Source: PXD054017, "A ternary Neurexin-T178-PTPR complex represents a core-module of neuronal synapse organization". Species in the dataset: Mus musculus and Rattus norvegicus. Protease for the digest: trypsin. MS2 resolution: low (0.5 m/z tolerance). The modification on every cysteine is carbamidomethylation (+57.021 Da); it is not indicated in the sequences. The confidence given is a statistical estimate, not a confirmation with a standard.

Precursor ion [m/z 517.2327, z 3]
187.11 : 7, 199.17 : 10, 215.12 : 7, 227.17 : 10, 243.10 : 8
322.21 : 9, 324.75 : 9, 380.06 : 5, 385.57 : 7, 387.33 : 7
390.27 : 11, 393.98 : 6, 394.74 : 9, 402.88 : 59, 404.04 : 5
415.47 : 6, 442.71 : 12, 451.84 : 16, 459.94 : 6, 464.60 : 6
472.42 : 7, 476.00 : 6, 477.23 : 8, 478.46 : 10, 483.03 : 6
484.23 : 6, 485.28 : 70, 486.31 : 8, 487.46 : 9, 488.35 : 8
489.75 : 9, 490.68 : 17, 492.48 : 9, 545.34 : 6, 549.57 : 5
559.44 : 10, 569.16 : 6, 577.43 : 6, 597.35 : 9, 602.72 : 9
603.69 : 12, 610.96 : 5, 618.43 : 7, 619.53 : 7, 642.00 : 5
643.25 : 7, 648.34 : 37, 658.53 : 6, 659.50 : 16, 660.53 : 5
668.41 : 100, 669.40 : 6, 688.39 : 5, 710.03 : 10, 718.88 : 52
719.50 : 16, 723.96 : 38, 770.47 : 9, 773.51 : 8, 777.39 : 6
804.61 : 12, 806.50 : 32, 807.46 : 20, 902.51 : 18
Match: LTDKEADEYYM[Oxidation]R
Match probability: 99%
Other candidates: none found
Modifications: oxidation on M11; Elemental formula: C66H100N16O25S; Monoisotopic mass: 1548.6766 Da; Mass error: -0.2 ppm; Share of listed intensity explained: 48%; Cleavages seen: 9 of 11; Neutral mass: 1548.676 Da
Ion assignments: 187.11: a2; 215.12: b2; 322.21: y2; 324.75: y4++; 387.33: b7++; 442.71: b8-H2O++; 451.84: b8++; 485.28: y3; 486.31: y3 M+1; 559.44: a5; 610.96: y9++; 648.34: y4; 658.53: b6; 659.50: y10-H2O++; 668.41: y10++; 688.39: b11++; 710.03: y11-H2O++; 718.88: y11++; 773.51: b7; 777.39: y5; 902.51: b8